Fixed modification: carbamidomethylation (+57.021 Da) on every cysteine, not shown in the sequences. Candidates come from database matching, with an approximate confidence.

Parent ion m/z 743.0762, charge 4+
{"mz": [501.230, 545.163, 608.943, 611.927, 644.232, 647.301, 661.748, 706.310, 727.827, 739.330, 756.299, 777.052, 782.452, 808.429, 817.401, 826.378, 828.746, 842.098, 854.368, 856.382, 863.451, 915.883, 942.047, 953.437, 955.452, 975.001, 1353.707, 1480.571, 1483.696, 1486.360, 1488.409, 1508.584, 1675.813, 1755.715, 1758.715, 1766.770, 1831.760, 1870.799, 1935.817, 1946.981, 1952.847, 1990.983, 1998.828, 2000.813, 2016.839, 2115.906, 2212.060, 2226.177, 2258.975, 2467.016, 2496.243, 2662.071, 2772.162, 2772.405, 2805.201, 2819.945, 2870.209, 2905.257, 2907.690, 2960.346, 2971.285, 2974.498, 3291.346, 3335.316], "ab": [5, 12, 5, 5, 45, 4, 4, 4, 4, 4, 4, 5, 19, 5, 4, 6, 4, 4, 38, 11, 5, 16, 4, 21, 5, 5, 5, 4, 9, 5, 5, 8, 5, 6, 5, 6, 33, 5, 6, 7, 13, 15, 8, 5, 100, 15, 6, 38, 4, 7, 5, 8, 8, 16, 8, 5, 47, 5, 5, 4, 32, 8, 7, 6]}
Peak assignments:
817.40 y6
915.88 y14 2+
2016.84 y15 +W
2115.91 y16 +V
2870.21 y23
644.23 b6
854.37 b8 +PL
953.44 b9 +V
1755.72 y13-H2O
1766.77 y14-CH4SO
1952.85 y15-CH4SO
826.38 a8
545.16 int(PGDDC)
Possible sequences:
#1 VPGDDCPLVWGQCSHCFHM[Oxidation]HCILK, 90%
Theoretical neutral mass: 2968.2700 Da | Share of listed intensity explained: 45% | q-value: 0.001 | Neutral mass: 2968.276 Da | Order not shown by the fragments: P2-C6, P7-L8, G11-H18, M19-K24

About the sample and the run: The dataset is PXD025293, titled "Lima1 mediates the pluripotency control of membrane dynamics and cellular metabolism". Species of origin: Mus musculus. The study examines the role of Lima1 in mouse embryos and pluripotent stem cells, including its control by the naive pluripotency circuit and its function in membrane blebbing and mitochondrial energetics. This proteomics dataset identifies potential Lima1 interactors by proximity-dependent biotinylation followed by enrichment of biotinylated peptides. Recorded for this sample: treatment: proximity-dependent biotinylation of Lima1 interactors; extract: anti-biotin antibody enrichment of biotinylated peptides. Enzyme: trypsin. Data acquired on timsTOF Pro. Fragment peaks have been charge-reduced to 1+ wherever their charge could be determined.